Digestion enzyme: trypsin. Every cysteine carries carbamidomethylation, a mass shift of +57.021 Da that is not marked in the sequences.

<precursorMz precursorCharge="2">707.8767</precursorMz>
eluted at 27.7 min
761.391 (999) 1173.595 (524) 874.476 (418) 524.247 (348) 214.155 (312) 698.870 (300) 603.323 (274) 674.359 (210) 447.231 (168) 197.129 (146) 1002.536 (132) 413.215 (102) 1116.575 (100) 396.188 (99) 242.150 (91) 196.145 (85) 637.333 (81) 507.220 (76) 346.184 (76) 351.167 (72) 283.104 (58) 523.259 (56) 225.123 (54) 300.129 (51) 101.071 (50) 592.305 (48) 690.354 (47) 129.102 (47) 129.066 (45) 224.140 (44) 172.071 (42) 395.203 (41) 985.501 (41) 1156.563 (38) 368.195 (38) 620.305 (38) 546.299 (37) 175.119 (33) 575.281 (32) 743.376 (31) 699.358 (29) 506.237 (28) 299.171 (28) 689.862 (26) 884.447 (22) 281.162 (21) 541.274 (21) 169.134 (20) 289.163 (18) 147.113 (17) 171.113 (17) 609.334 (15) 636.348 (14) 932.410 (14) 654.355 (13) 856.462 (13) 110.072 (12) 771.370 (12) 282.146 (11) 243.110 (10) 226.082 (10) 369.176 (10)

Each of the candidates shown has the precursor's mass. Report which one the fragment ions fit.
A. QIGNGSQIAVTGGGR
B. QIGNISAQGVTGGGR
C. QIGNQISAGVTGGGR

C
Matched b and y ions by option: 11 for A, 12 for B and 17 for C.

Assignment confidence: 0.99
Fragment ions: a1 at 101.071; int. AG at 129.066; int. IG at 171.113; int. GN at 172.071; y1 at 175.119; a2 at 214.155; b2-H2O at 224.140; b2-NH3 at 225.123; b2 at 242.150; int. NQ at 243.110; b3-H2O at 281.162; b3-NH3 at 282.146; y3 at 289.163; b3 at 299.171; int. GNQ at 300.129; y4 at 346.184; b4-H2O at 395.203; b4-NH3 at 396.188; b4 at 413.215; y5 at 447.231; b5-H2O at 523.259; b5-NH3 at 524.247; b5 at 541.274; y6 at 546.299; y7 at 603.323; b6-H2O at 636.348; b6-NH3 at 637.333; b6 at 654.355; y8 at 674.359; precursor-H2O++ at 698.870; precursor-NH3++ at 699.358; y9-H2O at 743.376; y9 at 761.391; y10-H2O at 856.462; y10 at 874.476; y11-NH3 at 985.501; y11 at 1002.536; y12 at 1116.575; y13-NH3 at 1156.563; y13 at 1173.595